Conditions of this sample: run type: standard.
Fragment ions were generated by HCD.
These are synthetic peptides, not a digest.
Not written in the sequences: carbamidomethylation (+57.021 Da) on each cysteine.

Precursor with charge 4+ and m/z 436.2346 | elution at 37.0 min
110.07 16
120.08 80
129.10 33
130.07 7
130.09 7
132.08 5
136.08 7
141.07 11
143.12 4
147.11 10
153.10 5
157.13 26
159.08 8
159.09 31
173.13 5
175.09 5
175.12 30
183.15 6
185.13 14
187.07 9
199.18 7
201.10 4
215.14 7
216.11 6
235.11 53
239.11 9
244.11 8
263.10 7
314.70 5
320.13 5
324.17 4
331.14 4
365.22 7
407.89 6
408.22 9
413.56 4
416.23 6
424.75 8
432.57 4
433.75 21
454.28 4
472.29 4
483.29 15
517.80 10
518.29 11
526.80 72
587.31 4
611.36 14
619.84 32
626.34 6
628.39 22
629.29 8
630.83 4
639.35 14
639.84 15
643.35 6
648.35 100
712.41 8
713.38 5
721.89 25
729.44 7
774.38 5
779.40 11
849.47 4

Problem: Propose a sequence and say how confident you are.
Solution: IADFGWSVHTPSLRR (99%)

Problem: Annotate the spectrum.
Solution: 175.12 y1, 628.39 y5, 314.70 y5^2, 729.44 y6, 365.22 y6^2, 433.75 y7^2, 483.29 y8^2, 526.80 y9^2, 619.84 y10^2, 413.56 y10^3, 648.35 y11^2, 432.57 y11^3, 721.89 y12^2, 779.40 y13^2, 185.13 b2, 611.36 y5-NH3, 712.41 y6-NH3, 849.47 y7-NH3, 424.75 y7-H2O^2, 517.80 y9-H2O^2, 518.29 y9-NH3^2, 639.35 y11-H2O^2, 639.84 y11-NH3^2, 157.13 a2, 159.08 int. AD-CO, 187.07 int. AD, 216.11 int. GW-CO, 235.11 int. DF-CO, 239.11 int. HT, 244.11 int. GW, 263.10 int. DF, 320.13 int. DFG, 324.17 int. SVH, 331.14 int. GWS, 454.28 int. PSLR, 110.07 H immonium, 120.08 F immonium, 159.09 W immonium

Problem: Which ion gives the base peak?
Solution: The peak at m/z 648.35 is y11^2: the last 11 residues (GWSVHTPSLRR), charge 2+.

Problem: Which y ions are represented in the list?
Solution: y1, y5, y6, y7, y8, y9, y10, y11, y12 and y13.

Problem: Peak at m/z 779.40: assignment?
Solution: Identity of m/z 779.40: y13^2 - the last 13 residues (DFGWSVHTPSLRR), charge 2+.

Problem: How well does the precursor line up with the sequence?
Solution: That is an error of +1.9 ppm, since the calculated m/z is 436.2338.